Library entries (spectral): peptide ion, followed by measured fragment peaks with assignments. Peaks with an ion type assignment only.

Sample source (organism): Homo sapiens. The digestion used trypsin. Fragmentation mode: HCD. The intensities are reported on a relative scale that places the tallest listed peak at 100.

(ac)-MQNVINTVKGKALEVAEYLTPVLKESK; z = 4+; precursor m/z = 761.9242
129.102 10 y1-H2O
136.076 30 immonium Y
146.063 35 a1
169.133 5 internal PV-CO
174.058 35 b1
186.124 9 internal KG
197.128 6 internal PV
214.118 8 internal NV
234.145 20 y2
243.109 23 internal QN
302.116 26 b2
310.212 4 internal PVL
327.203 4 internal NVI
342.175 8 internal QNV
345.176 4 y3-H2O
363.187 6 y3
400.747 34 y7²⁺
416.159 37 b3
438.306 5 internal PVLK
451.271 13 y8²⁺
487.233 9 a4
491.282 11 y4
515.228 38 b4
567.350 7 internal PVLKE
589.345 5 y10²⁺
604.366 15 y5
628.306 7 b5
654.381 5 internal PVLKES
703.436 6 y6
782.477 5 y7-H2O
800.487 100 y7
806.461 6 y22³⁺
844.153 19 y23³⁺
877.176 8 y24³⁺
901.534 45 y8
915.193 19 y25³⁺
924.459 4 b8-H2O
934.499 10 b17²⁺
957.882 10 y26³⁺
988.059 4 y18²⁺
1014.618 19 y9
1177.682 11 y10
1306.725 7 y11
1377.763 6 y12
ID confidence: 99%

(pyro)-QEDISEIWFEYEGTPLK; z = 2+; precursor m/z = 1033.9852
120.081 16 immonium F
129.102 20 y1-H2O
130.086 5 y1-NH3
136.075 6 immonium Y
147.113 19 y1
201.124 17 internal IS
213.086 6 a2
256.128 10 internal GTP
330.166 10 internal ISE
356.107 16 b3
357.250 54 y3
441.197 90 a4
458.295 11 y4
469.190 100 b4
515.318 16 y5
538.217 29 b5-H2O
556.218 20 b5
644.354 9 y6
667.256 24 b6-H2O
685.270 18 b6
798.344 18 b7
807.428 22 y7
918.453 6 y8-H2O
936.474 25 y8
984.432 21 b8
1083.533 50 y9
1269.617 78 y10
1382.686 13 y11
1598.755 11 y13
ID confidence: 99%

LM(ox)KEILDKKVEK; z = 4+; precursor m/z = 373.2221
72.081 9 immonium V
84.045 7 immonium E-H2O
84.081 30 immonium K-NH3
86.097 100 immonium L/I
88.039 2 immonium D
102.055 5 immonium E
129.102 30 y1-H2O
130.086 8 y1-NH3
147.112 14 y1
197.128 10 b2-CH4SO
201.122 3 internal LD-CO
229.117 3 internal LD
258.144 4 y2-H2O
276.154 3 y2
307.204 3 y5-H2O²⁺
307.696 9 y5-NH3²⁺
316.209 20 y5²⁺
364.716 3 y6-H2O²⁺
365.209 3 y6-NH3²⁺
368.966 3 precursor-NH3⁴⁺
375.224 8 y3
410.586 4 y10³⁺
430.269 9 y7²⁺
459.597 13 y11³⁺
486.805 3 y8²⁺
503.317 7 y4
518.260 5 b4
542.324 3 y9-H2O²⁺
551.325 4 y9²⁺
ID confidence: 99%

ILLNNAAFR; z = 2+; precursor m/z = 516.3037
158.093 2 y1-NH3
175.119 9 y1
199.181 51 a2
227.175 30 b2
228.134 4 internal LN
229.094 1 internal NN
300.131 2 internal NNA
305.161 2 y2-NH3
322.188 4 y2
340.260 1 b3
341.218 1 internal LLN
342.177 2 internal LNN
371.167 1 internal NNAA
393.224 9 y3
394.705 1 y7-NH3²⁺
403.217 1 y7²⁺
413.217 1 internal LNNA
459.760 1 y8²⁺
464.261 10 y4
561.277 2 y5-NH3
578.305 17 y5
675.321 6 y6-NH3
692.347 56 y6
788.405 8 y7-NH3
805.431 100 y7
901.493 2 y8-NH3
918.515 19 y8
ID confidence: 99%